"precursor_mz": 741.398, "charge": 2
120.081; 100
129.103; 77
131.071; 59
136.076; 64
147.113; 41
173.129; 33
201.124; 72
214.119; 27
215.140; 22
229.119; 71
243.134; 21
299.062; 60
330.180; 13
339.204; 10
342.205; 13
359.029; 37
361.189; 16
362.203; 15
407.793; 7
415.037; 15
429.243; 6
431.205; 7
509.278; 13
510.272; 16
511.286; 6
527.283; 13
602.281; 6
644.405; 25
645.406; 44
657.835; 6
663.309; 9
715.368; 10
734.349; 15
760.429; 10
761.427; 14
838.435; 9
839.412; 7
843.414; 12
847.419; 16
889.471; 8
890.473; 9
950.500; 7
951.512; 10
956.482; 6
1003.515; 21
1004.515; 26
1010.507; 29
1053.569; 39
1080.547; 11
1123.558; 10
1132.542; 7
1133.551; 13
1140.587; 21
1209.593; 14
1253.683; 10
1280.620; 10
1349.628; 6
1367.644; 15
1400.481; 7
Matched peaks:
147.113 → y1 +K
602.281 → y4 +EYY
715.368 → y5 +I
843.414 → y6 +Q
1053.569 → y8 +PI
527.283 → y8++
1140.587 → y9 +S
1253.683 → y10 +L
229.119 → b2 +VE
342.205 → b3 +L
129.103 → y1-H2O
1123.558 → y9-NH3
201.124 → a2
339.204 → int PIQ
136.076 → Y immonium
Proposed peptide: VELSPIQIEYYK
P(correct): 99%
Mods: none | Chemical formula: C70H108N14O21 | Theoretical neutral mass: 1480.7813 Da | Intensity explained: 36% | Backbone bonds with an ion: 7 of 11 | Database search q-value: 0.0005 | Protein: Chromodomain-helicase-DNA-binding protein 1 homolog, putative (PF3D7_1023900, Q8IJG6) | Protein positions: 1546-1557 | Species: Plasmodium falciparum

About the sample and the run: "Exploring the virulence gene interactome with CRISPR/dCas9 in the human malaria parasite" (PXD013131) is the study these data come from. Source species: Plasmodium falciparum 3D7. The study identifies proteins associated with var virulence gene regulatory elements in Plasmodium falciparum by targeting a tagged, catalytically inactive Cas9 to var promoters or introns, cross-linking, and immunoprecipitating chromatin for label-free proteomics. A non-targeted dCas9 strain served as background control, with replicate immunoprecipitations per strain. Conditions of this sample: strain: 3D7. Digest: trypsin. Instrument = Q Exactive HF-X; fragmentation = HCD.